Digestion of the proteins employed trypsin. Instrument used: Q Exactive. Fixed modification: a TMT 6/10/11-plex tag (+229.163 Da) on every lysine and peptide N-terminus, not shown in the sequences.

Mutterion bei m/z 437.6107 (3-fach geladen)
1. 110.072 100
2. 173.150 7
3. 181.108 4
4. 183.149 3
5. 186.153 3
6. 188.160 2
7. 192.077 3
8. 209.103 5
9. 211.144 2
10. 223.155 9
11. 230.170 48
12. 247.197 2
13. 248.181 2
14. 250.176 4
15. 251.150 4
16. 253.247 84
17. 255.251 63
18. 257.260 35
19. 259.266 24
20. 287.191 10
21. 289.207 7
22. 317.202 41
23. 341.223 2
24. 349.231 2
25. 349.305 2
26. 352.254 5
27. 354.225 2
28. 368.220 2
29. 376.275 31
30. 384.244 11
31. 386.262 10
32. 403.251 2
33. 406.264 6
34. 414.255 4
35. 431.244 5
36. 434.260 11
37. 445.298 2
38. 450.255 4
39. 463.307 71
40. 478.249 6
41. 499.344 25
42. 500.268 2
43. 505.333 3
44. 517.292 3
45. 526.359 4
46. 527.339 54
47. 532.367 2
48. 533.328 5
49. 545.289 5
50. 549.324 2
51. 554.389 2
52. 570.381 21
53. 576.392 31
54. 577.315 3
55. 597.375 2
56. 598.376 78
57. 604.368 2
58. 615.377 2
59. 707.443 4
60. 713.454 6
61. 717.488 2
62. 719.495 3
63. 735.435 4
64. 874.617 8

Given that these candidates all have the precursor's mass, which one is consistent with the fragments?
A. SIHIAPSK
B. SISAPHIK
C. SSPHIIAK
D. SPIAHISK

D (SPIAHISK). Matched ions (b and y): 3 for A, 2 for B, 2 for C and 10 for D.

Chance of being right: 99%
Interpreted peaks:
m/z 110.072: immonium H
m/z 181.108: AH-CO internal
m/z 183.149: PI-CO internal
m/z 209.103: AH internal
m/z 211.144: PI internal
m/z 223.155: y2-H2O++
m/z 230.170: cleaved tag
m/z 251.150: HI internal
m/z 289.207: a1+
m/z 317.202: b1+
m/z 368.220: b5++
m/z 376.275: y1+
m/z 386.262: a2+
m/z 414.255: b2+
m/z 445.298: y2-H2O+
m/z 463.307: y2+
m/z 499.344: a3+
m/z 527.339: b3+
m/z 570.381: a4+
m/z 576.392: y3+
m/z 598.376: b4+
m/z 707.443: a5+
m/z 713.454: y4+
m/z 735.435: b5+